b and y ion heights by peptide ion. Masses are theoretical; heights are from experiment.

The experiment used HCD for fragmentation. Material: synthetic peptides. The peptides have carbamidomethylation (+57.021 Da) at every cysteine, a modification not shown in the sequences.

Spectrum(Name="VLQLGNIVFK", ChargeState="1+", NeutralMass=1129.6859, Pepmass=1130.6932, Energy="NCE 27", peaks={341.218: (23, "b3"), 506.334: (15, "y4"), 625.367: (43, "b6"), 677.398: (51, "y6"), 738.451: (100, "b7"), 790.482: (38, "y7"), 837.519: (54, "b8"), 918.541: (22, "y8"), 984.588: (17, "b9")})

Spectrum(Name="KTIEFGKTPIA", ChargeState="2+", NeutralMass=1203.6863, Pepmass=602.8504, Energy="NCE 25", peaks={203.139: (4, "y2"), 230.150: (11, "b2"), 300.192: (55, "y3"), 343.234: (9, "b3"), 401.239: (10, "y4"), 472.277: (18, "b4"), 501.785: (8, "b9^2"), 558.327: (100, "b10^2"), 586.356: (19, "y6"), 619.345: (16, "b5"), 676.366: (12, "b6"), 733.424: (27, "y7"), 804.461: (18, "b7"), 862.467: (20, "y8"), 905.509: (46, "b8"), 975.551: (28, "y9"), 1076.599: (36, "y10")})

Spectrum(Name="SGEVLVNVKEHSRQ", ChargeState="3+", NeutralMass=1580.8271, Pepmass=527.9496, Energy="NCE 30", peaks={145.061: (26, "b2"), 147.076: (19, "y1"), 274.103: (52, "b3"), 303.178: (1, "y2"), 373.172: (13, "b4"), 390.210: (6, "y3"), 392.707: (5, "y6^2"), 442.241: (4, "y7^2"), 486.256: (5, "b5"), 499.262: (33, "y8^2"), 527.268: (9, "y4"), 528.290: (53, "b10^2"), 548.797: (61, "y9^2"), 596.820: (4, "b11^2"), 605.339: (100, "y10^2"), 654.873: (76, "y11^2"), 719.394: (29, "y12^2"), 747.905: (20, "y13^2"), 784.406: (11, "y6"), 883.474: (4, "y7"), 997.517: (6, "y8"), 1096.586: (2, "y9")})

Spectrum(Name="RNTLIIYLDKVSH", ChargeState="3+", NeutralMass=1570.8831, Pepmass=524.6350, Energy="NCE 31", peaks={156.077: (59, "y1"), 235.640: (2, "y4^2"), 243.109: (17, "y2"), 243.145: (4, "b4^2"), 299.687: (5, "b5^2"), 342.177: (10, "y3"), 349.695: (11, "y6^2"), 356.229: (6, "b6^2"), 372.199: (13, "b3"), 431.227: (25, "y7^2"), 470.272: (10, "y4"), 485.283: (47, "b4"), 487.769: (9, "y8^2"), 585.299: (37, "y5"), 598.367: (100, "b5"), 698.383: (38, "y6"), 708.914: (5, "b12^2"), 711.451: (67, "b6"), 861.446: (43, "y7"), 874.515: (22, "b7"), 974.531: (12, "y8"), 1102.625: (4, "b9")})

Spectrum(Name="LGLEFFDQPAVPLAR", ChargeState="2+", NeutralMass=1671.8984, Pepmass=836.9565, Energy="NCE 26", peaks={171.113: (4, "b2"), 175.119: (4, "y1"), 246.156: (3, "y2"), 284.197: (9, "b3"), 359.240: (1, "y3"), 413.239: (15, "b4"), 456.293: (100, "y4"), 555.361: (7, "y5"), 560.308: (10, "b5"), 626.398: (4, "y6"), 630.840: (2, "y11^2"), 695.362: (1, "y12^2"), 707.376: (6, "b6"), 723.451: (81, "y7"), 822.403: (8, "b7"), 851.510: (21, "y8"), 950.462: (10, "b8"), 966.537: (27, "y9"), 1113.605: (25, "y10"), 1118.552: (2, "b10"), 1217.620: (8, "b11"), 1260.674: (16, "y11"), 1389.716: (4, "y12")})

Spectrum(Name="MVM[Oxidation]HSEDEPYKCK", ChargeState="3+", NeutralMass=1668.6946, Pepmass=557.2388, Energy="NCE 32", peaks={147.113: (15, "y1"), 231.116: (30, "b2"), 307.143: (57, "y2"), 348.181: (100, "y5^2"), 378.152: (18, "b3"), 412.702: (11, "y6^2"), 423.660: (18, "b7^2"), 435.238: (26, "y3"), 470.216: (14, "y7^2"), 578.253: (32, "y9^2"), 598.302: (32, "y4"), 646.782: (64, "y10^2"), 695.354: (95, "y5"), 720.300: (68, "y11^2"), 769.834: (30, "y12^2"), 824.397: (19, "y6"), 846.312: (41, "b7"), 939.424: (13, "y7"), 975.355: (34, "b8"), 1068.467: (11, "y8"), 1155.499: (24, "y9")})

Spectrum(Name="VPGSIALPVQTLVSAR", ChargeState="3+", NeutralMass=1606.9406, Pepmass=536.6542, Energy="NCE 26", peaks={175.119: (11, "y1"), 197.128: (12, "b2"), 333.188: (33, "y3"), 432.257: (95, "y4"), 485.788: (45, "y9^2"), 525.303: (17, "b6"), 545.341: (47, "y5"), 638.387: (75, "b7"), 646.388: (100, "y6"), 774.447: (75, "y7"), 834.508: (33, "b9"), 873.515: (10, "y8"), 962.567: (11, "b10"), 970.568: (14, "y9")})

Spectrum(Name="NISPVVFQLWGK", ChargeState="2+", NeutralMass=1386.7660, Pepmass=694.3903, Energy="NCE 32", peaks={147.113: (4, "y1"), 204.134: (15, "y2"), 228.134: (100, "b2"), 315.166: (32, "b3"), 390.214: (23, "y3"), 412.219: (2, "b4"), 503.298: (18, "y4"), 511.287: (2, "b5"), 537.311: (22, "y9^2"), 580.827: (5, "y10^2"), 610.356: (1, "b6"), 631.356: (14, "y5"), 778.425: (45, "y6"), 877.493: (41, "y7"), 976.561: (16, "y8"), 1073.614: (67, "y9"), 1160.646: (61, "y10")})

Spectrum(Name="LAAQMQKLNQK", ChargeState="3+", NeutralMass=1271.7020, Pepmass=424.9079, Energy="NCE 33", peaks={147.113: (42, "y1"), 185.128: (50, "b2"), 275.171: (14, "y2"), 389.214: (49, "y3"), 445.250: (26, "y7^2"), 502.298: (54, "y4"), 509.279: (23, "y8^2"), 544.798: (69, "y9^2"), 580.316: (68, "y10^2"), 630.393: (48, "y5"), 758.452: (44, "y6"), 889.492: (100, "y7"), 1017.551: (14, "y8"), 1088.588: (5, "y9")})

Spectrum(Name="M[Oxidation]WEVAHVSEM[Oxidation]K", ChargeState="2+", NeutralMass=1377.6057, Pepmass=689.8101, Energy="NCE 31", peaks={147.113: (22, "y1"), 294.148: (50, "y2"), 334.122: (81, "b2"), 409.197: (4, "y7^2"), 423.191: (8, "y3"), 463.165: (100, "b3"), 510.223: (56, "y4"), 523.253: (10, "y9^2"), 543.240: (3, "b9^2"), 562.233: (23, "b4"), 609.291: (32, "y5"), 616.292: (16, "y10^2"), 746.350: (52, "y6"), 770.329: (31, "b6"), 817.387: (71, "y7"), 869.397: (23, "b7"), 916.456: (57, "y8"), 1045.498: (56, "y9"), 1085.472: (21, "b9"), 1231.578: (10, "y10")})

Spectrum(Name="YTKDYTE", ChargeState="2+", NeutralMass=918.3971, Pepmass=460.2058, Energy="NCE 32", peaks={148.060: (100, "y1"), 249.108: (26, "y2"), 265.118: (15, "b2"), 508.240: (41, "b4"), 655.293: (48, "y5"), 671.304: (12, "b5"), 756.341: (39, "y6")})

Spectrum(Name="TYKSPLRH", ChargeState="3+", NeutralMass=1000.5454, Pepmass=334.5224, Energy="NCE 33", peaks={156.077: (71, "y1"), 261.661: (23, "y4^2"), 305.177: (4, "y5^2"), 312.178: (23, "y2"), 369.224: (4, "y6^2"), 425.262: (29, "y3"), 480.245: (5, "b4"), 522.315: (96, "y4"), 609.347: (100, "y5"), 737.442: (8, "y6")})

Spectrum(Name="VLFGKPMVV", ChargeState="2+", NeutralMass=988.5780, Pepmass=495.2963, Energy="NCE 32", peaks={118.086: (39, "y1"), 213.160: (61, "b2"), 217.155: (16, "y2"), 445.248: (83, "y4"), 573.343: (10, "y5"), 630.364: (35, "y6"), 773.438: (29, "b7"), 777.433: (100, "y7"), 872.506: (13, "b8"), 890.517: (14, "y8")})